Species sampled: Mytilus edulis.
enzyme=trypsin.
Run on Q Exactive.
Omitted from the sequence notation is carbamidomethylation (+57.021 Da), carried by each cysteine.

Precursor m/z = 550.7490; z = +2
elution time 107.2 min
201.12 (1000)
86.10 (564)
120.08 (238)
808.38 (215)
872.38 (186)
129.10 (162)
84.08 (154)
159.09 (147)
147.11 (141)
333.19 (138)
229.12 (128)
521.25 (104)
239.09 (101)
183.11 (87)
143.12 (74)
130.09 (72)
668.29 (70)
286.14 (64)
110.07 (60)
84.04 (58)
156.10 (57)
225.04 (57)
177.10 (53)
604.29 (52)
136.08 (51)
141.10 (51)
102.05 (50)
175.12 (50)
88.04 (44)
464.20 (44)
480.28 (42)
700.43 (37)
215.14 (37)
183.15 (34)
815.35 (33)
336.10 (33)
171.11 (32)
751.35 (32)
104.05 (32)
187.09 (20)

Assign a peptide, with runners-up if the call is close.
DLGFM[Oxidation]GMWK
Conf.: 98%

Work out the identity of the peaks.
147.11 y1, 333.19 y2, 521.25 y4, 668.29 y5, 872.38 y7, 229.12 b2, 286.14 b3, 129.10 y1-18, 130.09 y1-17, 604.29 y5-64, 751.35 y6-64, 808.38 y7-64, 88.04 a1, 201.12 a2, 143.12 internal LG-28, 171.11 internal LG, 336.10 internal M[Oxidation]GM, 84.08 immonium K-17, 86.10 immonium L/I, 104.05 immonium M, 120.08 immonium F, 159.09 immonium W

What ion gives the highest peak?
The annotation at m/z 201.12 is a2, which stands for the first 2 residues (DL), charge 1+, minus CO.

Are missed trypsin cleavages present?
None present.

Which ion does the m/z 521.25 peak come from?
The peak at m/z 521.25 comes from y4, that is, the last 4 residues (GMWK), charge 1+.